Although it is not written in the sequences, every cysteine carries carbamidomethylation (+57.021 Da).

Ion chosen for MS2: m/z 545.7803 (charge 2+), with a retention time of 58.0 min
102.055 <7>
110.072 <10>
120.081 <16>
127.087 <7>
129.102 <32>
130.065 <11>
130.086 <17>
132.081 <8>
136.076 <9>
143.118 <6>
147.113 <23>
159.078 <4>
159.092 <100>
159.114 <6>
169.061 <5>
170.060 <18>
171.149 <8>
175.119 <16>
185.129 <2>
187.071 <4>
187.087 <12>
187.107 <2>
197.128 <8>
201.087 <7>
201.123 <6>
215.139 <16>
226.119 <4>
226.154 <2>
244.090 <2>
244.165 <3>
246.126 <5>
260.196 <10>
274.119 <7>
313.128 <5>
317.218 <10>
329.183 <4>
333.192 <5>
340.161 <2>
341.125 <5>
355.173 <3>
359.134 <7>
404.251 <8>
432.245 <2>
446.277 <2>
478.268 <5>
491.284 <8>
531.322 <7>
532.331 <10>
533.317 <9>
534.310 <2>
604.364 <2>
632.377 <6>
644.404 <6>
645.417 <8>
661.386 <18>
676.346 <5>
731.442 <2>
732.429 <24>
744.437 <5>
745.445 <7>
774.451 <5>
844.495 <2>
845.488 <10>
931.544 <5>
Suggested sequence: DGWAGLSSGLK - 0.99
Modifications: none; Chemical formula: C48H75N13O16; Monoisotopic mass: 1089.5455 Da; Cleavages seen: 8 of 10; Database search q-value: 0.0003; Protein: J domain-containing protein (PTTT1_LOCUS42844, A0A8J9TB96); Position in protein: 22-32; Residues the ladder does not order: D1-W3
Peaks accounted for: 129.102 [y1-18], 130.086 [y1-17], 147.113 [y1], 159.092 [imm(W)], 260.196 [y2], 317.218 [y3], 329.183 [AGLS internal], 341.125 [b3-18], 359.134 [b3], 404.251 [y4], 491.284 [y5], 604.364 [y6], 661.386 [y7], 732.429 [y8]

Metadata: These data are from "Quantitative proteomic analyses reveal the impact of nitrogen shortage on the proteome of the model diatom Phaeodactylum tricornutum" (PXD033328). Source organism: Phaeodactylum tricornutum. Recorded for this sample: strain: Pt1 CCMP2561; material: cells; time: 7 days. The peptides come from proteins digested with trypsin. Precursors were fragmented using HCD; instrument: Q Exactive HF.